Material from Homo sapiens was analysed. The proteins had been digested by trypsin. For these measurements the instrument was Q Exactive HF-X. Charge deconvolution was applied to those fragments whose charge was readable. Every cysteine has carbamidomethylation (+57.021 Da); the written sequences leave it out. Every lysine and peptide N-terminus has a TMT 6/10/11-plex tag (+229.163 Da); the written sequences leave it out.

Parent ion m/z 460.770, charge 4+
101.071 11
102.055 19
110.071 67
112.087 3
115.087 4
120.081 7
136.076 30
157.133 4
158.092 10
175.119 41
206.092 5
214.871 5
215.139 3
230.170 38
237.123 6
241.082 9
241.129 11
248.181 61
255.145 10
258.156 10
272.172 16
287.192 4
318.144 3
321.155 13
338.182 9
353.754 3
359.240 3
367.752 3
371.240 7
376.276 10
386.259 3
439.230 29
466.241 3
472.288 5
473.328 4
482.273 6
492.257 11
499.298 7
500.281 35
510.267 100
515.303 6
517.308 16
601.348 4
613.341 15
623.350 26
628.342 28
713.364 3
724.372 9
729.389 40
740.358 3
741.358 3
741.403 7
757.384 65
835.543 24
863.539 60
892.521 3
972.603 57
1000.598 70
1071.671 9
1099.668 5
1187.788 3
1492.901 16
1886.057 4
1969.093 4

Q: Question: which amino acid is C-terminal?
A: Arginine, symbol R.

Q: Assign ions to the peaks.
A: Q immonium (101.071) | E immonium (102.055) | H immonium (110.071) | R-NH3 immonium (112.087) | F immonium (120.081) | y1-NH3 (158.092) | y1 (175.119) | whole tag (230.170) | y2-NH3 (255.145) | y2 (272.172) | b2-NH3++ (359.240) | b2++ (367.752) | internal NNLP (439.230) | y4-NH3 (482.273) | y4 (499.298) | y5 (613.341) | y6-NH3 (724.372) | y6 (741.403) | a3 (835.543) | b3 (863.539) | a4 (972.603) | b4 (1000.598) | a5 (1071.671) | b5 (1099.668)

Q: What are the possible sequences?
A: FKEHVQNNLPR
Assignment confidence: 99%

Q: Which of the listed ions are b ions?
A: b2, b3, b4 and b5.

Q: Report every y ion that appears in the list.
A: y1, y2, y4, y5 and y6.